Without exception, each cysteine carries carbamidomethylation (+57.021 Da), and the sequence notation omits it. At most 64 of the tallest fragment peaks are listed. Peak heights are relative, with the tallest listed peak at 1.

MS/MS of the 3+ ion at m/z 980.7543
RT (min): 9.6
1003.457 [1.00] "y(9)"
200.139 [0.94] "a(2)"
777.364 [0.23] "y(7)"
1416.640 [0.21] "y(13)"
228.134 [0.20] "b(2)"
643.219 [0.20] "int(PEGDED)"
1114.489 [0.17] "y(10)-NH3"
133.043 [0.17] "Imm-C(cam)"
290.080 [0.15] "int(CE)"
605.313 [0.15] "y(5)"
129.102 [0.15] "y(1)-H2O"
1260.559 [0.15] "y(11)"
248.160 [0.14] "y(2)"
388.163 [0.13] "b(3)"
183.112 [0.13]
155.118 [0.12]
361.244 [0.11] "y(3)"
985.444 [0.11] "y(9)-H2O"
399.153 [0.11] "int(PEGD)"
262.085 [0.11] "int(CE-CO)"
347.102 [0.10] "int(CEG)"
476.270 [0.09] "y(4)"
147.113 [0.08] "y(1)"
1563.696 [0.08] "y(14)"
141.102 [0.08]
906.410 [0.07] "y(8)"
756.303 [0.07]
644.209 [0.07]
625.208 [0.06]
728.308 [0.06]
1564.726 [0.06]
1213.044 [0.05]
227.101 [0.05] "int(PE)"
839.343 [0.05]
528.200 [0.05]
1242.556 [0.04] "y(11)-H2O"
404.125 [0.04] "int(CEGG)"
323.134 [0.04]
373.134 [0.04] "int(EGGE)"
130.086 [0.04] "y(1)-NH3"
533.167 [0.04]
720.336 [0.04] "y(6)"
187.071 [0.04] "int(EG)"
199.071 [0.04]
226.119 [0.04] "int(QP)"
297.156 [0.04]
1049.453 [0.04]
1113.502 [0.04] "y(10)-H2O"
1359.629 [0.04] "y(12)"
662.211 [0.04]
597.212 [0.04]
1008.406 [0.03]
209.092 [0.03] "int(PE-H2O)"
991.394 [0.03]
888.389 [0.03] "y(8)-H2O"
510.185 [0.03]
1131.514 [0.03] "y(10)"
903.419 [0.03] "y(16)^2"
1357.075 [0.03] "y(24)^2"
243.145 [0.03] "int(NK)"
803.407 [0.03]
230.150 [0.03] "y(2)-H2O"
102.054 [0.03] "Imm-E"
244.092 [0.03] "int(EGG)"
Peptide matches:
* NICEGGEEMDNKFGVEQPEGDEDLTK (99%)
Mods: only the fixed ones | Calculated monoisotopic mass: 2939.2437 Da | Mass error: -0.9 ppm | Matched intensity: 82% | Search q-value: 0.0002 | Measured neutral mass: 2939.241 Da

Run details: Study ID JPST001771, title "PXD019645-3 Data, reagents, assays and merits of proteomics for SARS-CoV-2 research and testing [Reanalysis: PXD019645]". Sample details: material: cells. Peptides were produced with trypsin as the protease. Acquired on Orbitrap Fusion Lumos.